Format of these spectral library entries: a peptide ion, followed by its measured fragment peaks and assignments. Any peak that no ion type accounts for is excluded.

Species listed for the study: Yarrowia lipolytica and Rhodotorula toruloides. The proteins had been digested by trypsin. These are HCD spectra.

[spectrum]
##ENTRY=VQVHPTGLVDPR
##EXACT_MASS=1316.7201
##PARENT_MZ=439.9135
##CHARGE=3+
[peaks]
110.071(62) = immonium H
158.092(14) = y1-NH3
175.119(104) = y1
209.139(17) = VH-CO internal
215.102(33) = VD internal
228.133(47) = b2
235.119(20) = HP internal
237.135(57) = VH internal
255.146(31) = y2-NH3
272.172(999) = y2
365.195(36) = QVH internal
464.262(45) = b4
583.311(94) = PTGLVD internal
601.322(18) = y11-NH3^2
656.380(21) = y6
719.388(44) = b7
757.432(23) = y7
832.473(115) = b8
854.479(136) = y8
Confidence: 98%

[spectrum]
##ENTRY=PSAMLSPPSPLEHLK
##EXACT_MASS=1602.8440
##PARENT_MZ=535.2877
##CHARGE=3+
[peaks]
110.070(43) = immonium H
129.101(34) = y1-H2O
147.111(52) = y1
157.096(65) = a2
173.127(45) = LS-CO internal
185.091(94) = b2
201.122(34) = LS internal
238.117(70) = b3-H2O
256.127(82) = b3
260.195(35) = y2
282.143(96) = SPP internal
359.174(34) = a4
368.720(229) = y6^2
387.167(123) = b4
397.254(66) = y3
403.228(62) = y7-H2O^2
460.762(89) = y8^2
482.242(38) = b5-H2O
509.289(999) = y9^2
526.294(69) = y4
529.283(135) = precursor-H2O^3
543.800(41) = y10-H2O^2
552.807(30) = y10^2
559.288(60) = a6
569.274(381) = b6-H2O
587.284(349) = b6
590.330(42) = PLEHL internal
639.381(56) = y5
684.335(65) = b7
736.433(521) = y6
805.450(40) = y7-H2O
823.466(236) = y7
850.409(45) = b9-H2O
868.418(66) = b9
902.509(101) = y8-H2O
920.517(639) = y8
999.558(43) = y9-H2O
1017.571(128) = y9
1104.601(35) = y10
Confidence: 99%

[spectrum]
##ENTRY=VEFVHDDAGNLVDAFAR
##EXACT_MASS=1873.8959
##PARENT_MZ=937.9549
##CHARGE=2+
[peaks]
110.070(115) = immonium H
120.080(46) = immonium F
175.118(72) = y1
201.123(55) = a2
229.117(227) = b2
246.156(42) = y2
253.094(37) = HD internal
368.121(42) = HDD internal
376.186(430) = b3
393.222(52) = y3
447.256(47) = a4
464.261(303) = y4
475.259(60) = b4
499.232(40) = FVHD internal
579.287(131) = y5
584.316(116) = a5
612.313(174) = b5
678.355(109) = y6
691.824(46) = y13-H2O^2
700.831(999) = y13^2
727.343(141) = b6
750.364(283) = y14^2
791.433(61) = y7
823.898(380) = y15^2
842.365(82) = b7
888.424(90) = y16^2
905.485(59) = y8
913.406(122) = b8
928.953(207) = precursor-H2O^2
929.438(166) = precursor-NH3^2
962.506(291) = y9
1033.542(269) = y10
1084.456(47) = b10
1148.569(329) = y11
1197.565(56) = b11
1263.595(690) = y12
1296.624(49) = b12
1400.655(697) = y13
1411.640(131) = b13
1499.713(74) = y14
Confidence: 99%